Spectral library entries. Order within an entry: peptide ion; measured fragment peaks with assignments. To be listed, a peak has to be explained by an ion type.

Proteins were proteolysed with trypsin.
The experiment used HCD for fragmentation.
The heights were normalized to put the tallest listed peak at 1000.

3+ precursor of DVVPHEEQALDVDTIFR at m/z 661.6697
158.093 / 54 y1-NH3
175.119 / 243 y1
187.108 / 945 a2
187.144 / 135 int. TI-CO
197.128 / 59 int. VP
201.124 / 62 int. LD-CO
215.103 / 530 b2
215.138 / 134 int. TI
229.118 / 86 int. LD
235.120 / 327 int. PH
267.108 / 77 int. HE
305.161 / 148 y2-NH3
314.172 / 71 b3
322.188 / 146 y2
364.161 / 116 int. PHE
435.273 / 109 y3
493.204 / 114 int. PHEE
536.320 / 582 y4
621.263 / 237 int. PHEEQ
633.337 / 61 y5-H2O
651.347 / 805 y5
677.328 / 59 b6
692.300 / 275 int. PHEEQA
750.416 / 513 y6
786.887 / 92 y13++
806.372 / 115 b7
835.411 / 113 y14++
847.439 / 79 y7-H2O
865.442 / 1000 y7
934.428 / 211 b8
978.525 / 235 y8
1005.468 / 371 b9
1049.562 / 109 y9
1233.572 / 106 b11
1306.672 / 68 y11
1435.714 / 84 y12
ID confidence: 99%

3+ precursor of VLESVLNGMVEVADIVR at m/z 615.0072
175.119 / 346 y1
185.165 / 403 a2
201.124 / 194 int. VE-CO
213.160 / 295 b2
228.136 / 89 int. LN
229.120 / 233 int. VE
257.161 / 83 y2-NH3
274.188 / 104 y2
285.157 / 94 int. LNG
286.142 / 57 int. VAD
298.141 / 136 int. ESV-H2O
300.154 / 63 int. EVA
303.111 / 75 int. NGM
316.149 / 74 int. ESV
342.203 / 106 b3
387.270 / 319 y3
429.239 / 114 b4
502.300 / 428 y4
510.294 / 117 b5-H2O
528.306 / 70 b5
556.313 / 63 y5-NH3
573.336 / 766 y5
672.409 / 698 y6
783.435 / 100 y7-H2O
801.444 / 1000 y7
812.457 / 193 b8
900.516 / 510 y8
1031.557 / 107 y9
1202.614 / 128 y11
ID confidence: 99%

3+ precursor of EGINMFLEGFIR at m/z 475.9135
102.056 / 138 a1
104.053 / 133 immonium M
112.087 / 36 immonium R-NH3
120.081 / 1000 immonium F
158.093 / 37 y1-NH3
175.119 / 303 y1
187.072 / 58 b2
228.133 / 50 int. IN
271.178 / 73 y2-NH3
282.147 / 57 b3-H2O
288.204 / 53 y2
393.157 / 37 int. NMF
396.189 / 121 b4-H2O
414.197 / 49 b4
492.295 / 379 y4
527.229 / 143 b5-H2O
545.240 / 45 b5
603.319 / 59 y5-H2O
621.334 / 402 y5
734.419 / 197 y6
881.491 / 48 y7
ID confidence: 99%

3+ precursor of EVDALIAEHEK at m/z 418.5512
88.040 / 345 immonium D
102.056 / 230 a1
110.072 / 309 immonium H
129.102 / 401 y1-H2O
130.087 / 261 y1-NH3
147.113 / 424 y1
201.124 / 560 a2
211.108 / 438 b2-H2O
258.145 / 135 y2-H2O
300.156 / 296 int. DAL
326.135 / 343 b3-H2O
338.146 / 235 int. AEH
363.693 / 136 y6++
397.173 / 110 b4-H2O
413.214 / 370 y3
420.237 / 91 y7++
467.189 / 171 int. AEHE
542.258 / 179 y4
613.295 / 1000 y5
726.379 / 610 y6
839.463 / 128 y7
ID confidence: 99%